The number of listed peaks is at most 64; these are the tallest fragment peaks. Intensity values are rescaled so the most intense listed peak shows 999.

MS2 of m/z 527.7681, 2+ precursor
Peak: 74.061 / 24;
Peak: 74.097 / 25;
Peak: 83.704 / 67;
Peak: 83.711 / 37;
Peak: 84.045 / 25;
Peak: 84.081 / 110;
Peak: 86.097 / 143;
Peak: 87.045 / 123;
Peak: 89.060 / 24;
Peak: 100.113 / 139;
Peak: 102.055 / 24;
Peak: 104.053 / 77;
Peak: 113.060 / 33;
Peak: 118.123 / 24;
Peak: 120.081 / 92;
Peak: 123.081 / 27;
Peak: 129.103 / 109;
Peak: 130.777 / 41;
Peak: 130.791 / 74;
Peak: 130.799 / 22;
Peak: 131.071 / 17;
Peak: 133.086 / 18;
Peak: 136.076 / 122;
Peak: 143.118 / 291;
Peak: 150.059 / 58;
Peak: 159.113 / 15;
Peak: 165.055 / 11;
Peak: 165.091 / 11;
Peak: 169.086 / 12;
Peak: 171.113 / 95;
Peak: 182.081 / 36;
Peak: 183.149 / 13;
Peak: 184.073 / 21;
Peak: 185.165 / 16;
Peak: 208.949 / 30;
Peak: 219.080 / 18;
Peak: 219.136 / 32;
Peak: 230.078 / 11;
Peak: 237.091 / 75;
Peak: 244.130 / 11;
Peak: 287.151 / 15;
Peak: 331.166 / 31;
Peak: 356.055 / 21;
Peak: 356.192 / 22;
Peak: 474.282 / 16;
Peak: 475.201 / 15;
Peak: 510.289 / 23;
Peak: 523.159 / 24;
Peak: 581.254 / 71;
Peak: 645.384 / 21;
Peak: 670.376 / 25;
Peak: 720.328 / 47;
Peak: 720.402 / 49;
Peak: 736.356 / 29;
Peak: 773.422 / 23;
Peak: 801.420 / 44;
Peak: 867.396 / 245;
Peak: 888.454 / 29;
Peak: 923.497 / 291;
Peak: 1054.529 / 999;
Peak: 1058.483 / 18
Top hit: AVFRGRMSM 98%
PTMs: none
Precursor mass error: +0.4 ppm
Matched intensity: 52%
Cleavages seen: 4 of 8
Order not fixed by the main ion series: A1-V2, F3-R4, G5-M7
Peak annotations: 1054.529 [p+], 143.118 [a2+], 867.396 [y7-NH3+], 171.113 [b2+], 120.081 [imm F], 104.053 [imm M], 237.091 [y2+], 581.254 [y5+], 150.059 [y1+], 720.328 [y6-NH3+], 801.420 [b7-NH3+], 888.454 [b8-NH3+], 670.376 [b6-NH3+], 219.080 [y2-H2O+], 474.282 [b4+]

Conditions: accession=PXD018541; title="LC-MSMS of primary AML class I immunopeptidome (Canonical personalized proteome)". Species of origin: Homo sapiens. Peptides analyzed as is, no protease digest. What were the spectra measured on? Q Exactive HF.